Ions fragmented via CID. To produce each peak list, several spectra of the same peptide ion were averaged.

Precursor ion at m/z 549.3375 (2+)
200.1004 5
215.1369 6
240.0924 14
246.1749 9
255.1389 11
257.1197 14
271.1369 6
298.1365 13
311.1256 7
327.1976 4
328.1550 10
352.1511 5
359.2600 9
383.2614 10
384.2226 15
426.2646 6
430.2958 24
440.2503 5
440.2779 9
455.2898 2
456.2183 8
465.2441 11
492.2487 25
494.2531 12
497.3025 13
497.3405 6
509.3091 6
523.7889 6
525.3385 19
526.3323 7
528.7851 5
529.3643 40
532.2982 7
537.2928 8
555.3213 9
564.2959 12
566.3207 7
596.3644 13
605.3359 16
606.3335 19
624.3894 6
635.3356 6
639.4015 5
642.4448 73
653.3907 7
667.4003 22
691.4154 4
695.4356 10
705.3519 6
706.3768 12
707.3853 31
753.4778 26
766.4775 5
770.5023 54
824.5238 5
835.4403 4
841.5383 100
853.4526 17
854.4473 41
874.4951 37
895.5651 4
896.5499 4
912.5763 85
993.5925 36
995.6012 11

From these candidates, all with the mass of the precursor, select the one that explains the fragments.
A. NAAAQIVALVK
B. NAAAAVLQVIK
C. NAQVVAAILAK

A, i.e. NAAAQIVALVK. The counts of b and y ions that match are 11 for A, 6 for B and 1 for C.

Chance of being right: 99%
Peak labels:
246.1749: y(2)
359.2600: y(3)
430.2958: y(4)
529.3643: y(5)
642.4448: y(6)
770.5023: y(7)
841.5383: y(8)
912.5763: y(9)
257.1197: b(3)
328.1550: b(4)
456.2183: b(5)
753.4778: y(7)-NH3
824.5238: y(8)-NH3
240.0924: b(3)-NH3
311.1256: b(4)-NH3
200.1004: internal-AQ
271.1369: internal-AAQ
383.2614: internal-VALV
384.2226: internal-AAQI